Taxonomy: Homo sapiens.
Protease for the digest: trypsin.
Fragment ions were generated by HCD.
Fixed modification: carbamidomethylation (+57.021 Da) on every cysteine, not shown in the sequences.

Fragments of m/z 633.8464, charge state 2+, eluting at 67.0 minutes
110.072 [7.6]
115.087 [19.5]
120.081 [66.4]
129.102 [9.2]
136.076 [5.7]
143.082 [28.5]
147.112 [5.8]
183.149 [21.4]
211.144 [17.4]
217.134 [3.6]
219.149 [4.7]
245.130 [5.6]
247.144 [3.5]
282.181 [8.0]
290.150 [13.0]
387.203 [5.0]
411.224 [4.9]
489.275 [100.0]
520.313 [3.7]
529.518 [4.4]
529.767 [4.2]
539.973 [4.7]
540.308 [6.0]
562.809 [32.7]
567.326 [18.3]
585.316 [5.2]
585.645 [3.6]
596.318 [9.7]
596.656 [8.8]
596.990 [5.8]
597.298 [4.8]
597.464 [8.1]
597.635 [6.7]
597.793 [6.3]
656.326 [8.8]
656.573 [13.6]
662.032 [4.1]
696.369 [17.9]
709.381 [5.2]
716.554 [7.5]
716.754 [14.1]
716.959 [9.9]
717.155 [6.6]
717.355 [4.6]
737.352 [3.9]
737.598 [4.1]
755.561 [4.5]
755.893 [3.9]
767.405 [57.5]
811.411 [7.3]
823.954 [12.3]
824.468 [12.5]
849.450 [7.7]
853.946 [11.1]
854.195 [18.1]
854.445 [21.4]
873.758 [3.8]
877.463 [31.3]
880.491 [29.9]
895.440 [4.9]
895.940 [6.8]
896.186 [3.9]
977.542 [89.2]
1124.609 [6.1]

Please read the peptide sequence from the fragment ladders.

Precursor (2+) at m/z 633.8464: neutral mass 1265.678 Da.

y ladder from the C-terminus, baseline water + proton = 19.018:
y1 147.112: +128.094 = K
y ion 567.326: +420.214 = a stretch that the mass alone does not identify
y ion 696.369: +129.043 = E
y ion 767.405: +71.036 = A
y ion 880.491: +113.086 = L/I
y ion 977.542: +97.051 = P
y ion 1124.609: +147.067 = F
From the end of the y ladder to the whole peptide (MH+): 142.08 = a gap consistent with A + A

b series, read from the N-terminus, starting from a proton (1.007):
b ion 143.082: +142.075 = a gap consistent with A + A
b ion 290.150: +147.068 = F
b ion 387.203: +97.053 = P

What the steps support is {142.075}FPLAE{420.214}K; they leave the rest open. L is written for L/I.

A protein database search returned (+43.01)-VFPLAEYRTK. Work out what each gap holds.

- (+43.01)-V: calculated 142.074, observed 142.075
- YRT: calculated 420.212, observed 420.214
Total: 1265.677 Da calculated, 1265.678 Da from the precursor.

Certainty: near certain
Marked peaks: {"y(1)": 147.11, "y(4)": 567.33, "y(5)": 696.37, "y(6)": 767.41, "y(7)": 880.49, "y(8)": 977.54, "y(8)(2+)": 489.28, "y(9)": 1124.61, "y(9)(2+)": 562.81, "b(1)": 143.08, "b(2)": 290.15, "b(3)": 387.20, "y(1)-H2O": 129.10, "a(1)": 115.09, "int(PL-CO)": 183.15, "int(PL)": 211.14, "int(FP-CO)": 217.13, "int(FP)": 245.13, "int(PLA)": 282.18, "int(PLAE)": 411.22, "imm. F": 120.08, "imm. Y": 136.08}